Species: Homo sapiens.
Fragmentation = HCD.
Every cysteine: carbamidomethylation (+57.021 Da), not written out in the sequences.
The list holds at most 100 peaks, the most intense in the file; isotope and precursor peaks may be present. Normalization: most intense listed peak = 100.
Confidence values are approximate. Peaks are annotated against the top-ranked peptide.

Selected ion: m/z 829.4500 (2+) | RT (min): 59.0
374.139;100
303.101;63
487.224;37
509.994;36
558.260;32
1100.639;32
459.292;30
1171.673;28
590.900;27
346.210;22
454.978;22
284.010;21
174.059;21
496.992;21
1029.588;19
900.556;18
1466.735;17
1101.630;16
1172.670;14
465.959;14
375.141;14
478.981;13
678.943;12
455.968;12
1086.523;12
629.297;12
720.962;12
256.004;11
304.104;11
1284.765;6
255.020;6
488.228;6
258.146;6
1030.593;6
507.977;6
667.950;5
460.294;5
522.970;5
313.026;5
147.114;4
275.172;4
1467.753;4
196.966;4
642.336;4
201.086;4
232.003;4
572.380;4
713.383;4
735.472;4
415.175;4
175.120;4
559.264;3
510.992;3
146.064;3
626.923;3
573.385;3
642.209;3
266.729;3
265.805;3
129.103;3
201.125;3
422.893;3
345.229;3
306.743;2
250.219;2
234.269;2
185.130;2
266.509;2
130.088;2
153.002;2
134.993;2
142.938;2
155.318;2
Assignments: [(129.10, "y1-H2O"), (130.09, "y1-NH3"), (146.06, "a1"), (147.11, "y1"), (174.06, "b1"), (185.13, "int AL"), (201.09, "int EA"), (258.15, "y2-NH3"), (275.17, "y2"), (303.10, "b2"), (304.10, "b2 iso1"), (346.21, "y3"), (374.14, "b3"), (375.14, "b3 iso1"), (459.29, "y4"), (460.29, "y4 iso1"), (487.22, "b4"), (488.23, "b4 iso1"), (558.26, "b5"), (559.26, "b5 iso1"), (572.38, "y5"), (629.30, "b6"), (900.56, "y8"), (1029.59, "y9"), (1030.59, "y9 iso1"), (1086.52, "b10"), (1100.64, "y10"), (1171.67, "y11"), (1172.67, "y11 iso1"), (1284.77, "y12")]
Proposed sequence: [Acetyl]-MEALAAETNLLLAQK
Probability: 99%
Alternative assignments: none
PTMs: acetylation on the N-terminus; Chemical formula: C72H124N18O24S; Calculated mass: 1656.8757 Da; Error: +5.9 ppm; Explained intensity: 61%; Protein match: Tektin-4 (TEKT4, Q8WW24); Protein's organism: Homo sapiens; Precursor neutral mass: 1656.885 Da; Order taken from the database: T8-L10